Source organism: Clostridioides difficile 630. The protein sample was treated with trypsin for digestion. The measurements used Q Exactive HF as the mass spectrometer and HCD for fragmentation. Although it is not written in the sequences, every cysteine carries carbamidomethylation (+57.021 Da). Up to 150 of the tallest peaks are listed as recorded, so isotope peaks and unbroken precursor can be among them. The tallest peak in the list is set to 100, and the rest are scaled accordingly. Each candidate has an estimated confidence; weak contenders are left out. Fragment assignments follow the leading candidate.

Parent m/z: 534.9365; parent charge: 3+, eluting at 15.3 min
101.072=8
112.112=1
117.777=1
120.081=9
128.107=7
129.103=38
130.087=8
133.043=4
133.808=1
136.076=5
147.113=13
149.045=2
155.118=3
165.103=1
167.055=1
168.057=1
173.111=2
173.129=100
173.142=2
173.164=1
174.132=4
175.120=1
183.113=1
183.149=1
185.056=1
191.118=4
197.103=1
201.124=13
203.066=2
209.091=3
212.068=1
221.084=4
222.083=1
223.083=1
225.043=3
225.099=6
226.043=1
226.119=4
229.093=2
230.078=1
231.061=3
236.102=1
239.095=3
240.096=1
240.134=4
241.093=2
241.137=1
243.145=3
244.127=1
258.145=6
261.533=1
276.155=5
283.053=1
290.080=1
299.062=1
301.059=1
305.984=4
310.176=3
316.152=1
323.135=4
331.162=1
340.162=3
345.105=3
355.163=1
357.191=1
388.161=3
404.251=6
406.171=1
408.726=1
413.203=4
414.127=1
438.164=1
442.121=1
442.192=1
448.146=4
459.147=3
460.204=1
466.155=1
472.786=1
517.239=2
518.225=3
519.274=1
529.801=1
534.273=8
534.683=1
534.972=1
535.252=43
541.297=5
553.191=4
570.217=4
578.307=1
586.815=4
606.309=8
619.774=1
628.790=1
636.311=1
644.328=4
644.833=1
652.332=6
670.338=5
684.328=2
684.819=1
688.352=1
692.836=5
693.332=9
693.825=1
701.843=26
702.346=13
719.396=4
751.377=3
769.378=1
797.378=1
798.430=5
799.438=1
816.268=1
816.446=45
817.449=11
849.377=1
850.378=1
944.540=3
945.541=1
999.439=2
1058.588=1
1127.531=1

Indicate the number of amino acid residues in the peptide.
14 residues in total.

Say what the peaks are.
m/z 147.11: y1+
m/z 276.16: y2+
m/z 404.25: y3+
m/z 519.27: y4+
m/z 606.31: y5+
m/z 719.40: y6+
m/z 816.45: y7+
m/z 408.73: y7++
m/z 944.54: y8+
m/z 1058.59: y9+
m/z 529.80: y9++
m/z 586.82: y10++
m/z 644.33: y11++
m/z 701.84: y12++
m/z 751.38: y13++
m/z 201.12: b2+
m/z 316.15: b3+
m/z 129.10: y1-H2O+
m/z 130.09: y1-NH3+
m/z 258.15: y2-H2O+
m/z 798.43: y7-H2O+
m/z 578.31: y10-NH3++
m/z 692.84: y12-H2O++
m/z 693.33: y12-NH3++
m/z 183.11: b2-H2O+
m/z 173.13: a2+
m/z 185.06: int. SD-H2O
m/z 203.07: int. SD
m/z 229.09: int. NN
m/z 230.08: int. DN
m/z 231.06: int. DD
m/z 243.15: int. NK
m/z 244.13: int. DK
m/z 331.16: int. SDK
m/z 345.11: int. DDN
m/z 357.19: int. NNK
m/z 413.20: int. PLSD
m/z 459.15: int. DDNN
m/z 460.20: int. SDKE
m/z 541.30: int. PLSDK
m/z 670.34: int. PLSDKE
m/z 174.13: a2+ isotope
m/z 644.83: y11++ isotope
m/z 702.35: y12++ isotope
m/z 799.44: y7-H2O+ isotope
m/z 817.45: y7+ isotope
m/z 945.54: y8+ isotope

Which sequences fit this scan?
TVDDNNKPLSDKEK
Assignment confidence: confident

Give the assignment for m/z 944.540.
It is y8+ at m/z 944.540: the last 8 residues (KPLSDKEK), charge 1+.

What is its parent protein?
Peptidylprolyl isomerase PrsA-like (prsA1, Q180Z8), residues 189 to 202.

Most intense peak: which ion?
The peak at m/z 173.129 is the ion a2+, which here means the first 2 residues (TV), charge 1+, minus CO.